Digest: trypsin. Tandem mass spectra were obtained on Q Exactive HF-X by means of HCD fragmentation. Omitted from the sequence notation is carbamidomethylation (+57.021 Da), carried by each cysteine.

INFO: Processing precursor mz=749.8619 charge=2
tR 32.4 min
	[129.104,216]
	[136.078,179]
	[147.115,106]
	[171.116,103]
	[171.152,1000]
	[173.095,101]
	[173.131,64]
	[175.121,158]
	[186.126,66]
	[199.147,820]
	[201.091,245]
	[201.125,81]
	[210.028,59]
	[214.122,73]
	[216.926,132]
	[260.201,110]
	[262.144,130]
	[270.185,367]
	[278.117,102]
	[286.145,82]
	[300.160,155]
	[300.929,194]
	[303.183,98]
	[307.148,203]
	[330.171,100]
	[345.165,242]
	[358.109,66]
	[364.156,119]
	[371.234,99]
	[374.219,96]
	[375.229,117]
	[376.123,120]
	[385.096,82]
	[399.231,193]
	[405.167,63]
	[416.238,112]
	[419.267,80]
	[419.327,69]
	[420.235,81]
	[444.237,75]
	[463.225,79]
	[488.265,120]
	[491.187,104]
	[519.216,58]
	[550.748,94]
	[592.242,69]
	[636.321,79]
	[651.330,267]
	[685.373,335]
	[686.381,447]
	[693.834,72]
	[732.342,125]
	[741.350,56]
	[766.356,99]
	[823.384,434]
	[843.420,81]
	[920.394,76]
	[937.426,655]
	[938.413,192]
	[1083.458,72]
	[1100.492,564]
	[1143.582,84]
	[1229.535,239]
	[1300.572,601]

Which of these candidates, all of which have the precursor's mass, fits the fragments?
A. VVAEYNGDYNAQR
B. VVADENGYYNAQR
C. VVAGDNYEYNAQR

VVAEYNGDYNAQR, candidate A. Looking at matched b and y ions, we get 15 for A, 9 for B and 9 for C.

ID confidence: 99%
Ion assignments: 136.078 Y immonium, 171.116 int(VA), 171.152 a2, 173.095 int(AE-CO), 175.121 y1, 199.147 b2, 201.091 int(AE), 270.185 b3, 278.117 int(YN), 300.160 int(VAE), 303.183 y2, 364.156 int(AEY), 371.234 a4, 374.219 y3, 399.231 b4, 463.225 int(VAEY), 488.265 y4, 550.748 y9++, 651.330 y5, 741.350 parent-NH3++, 766.356 y6, 823.384 y7, 920.394 y8-NH3, 937.426 y8, 1083.458 y9-NH3, 1100.492 y9, 1229.535 y10, 1300.572 y11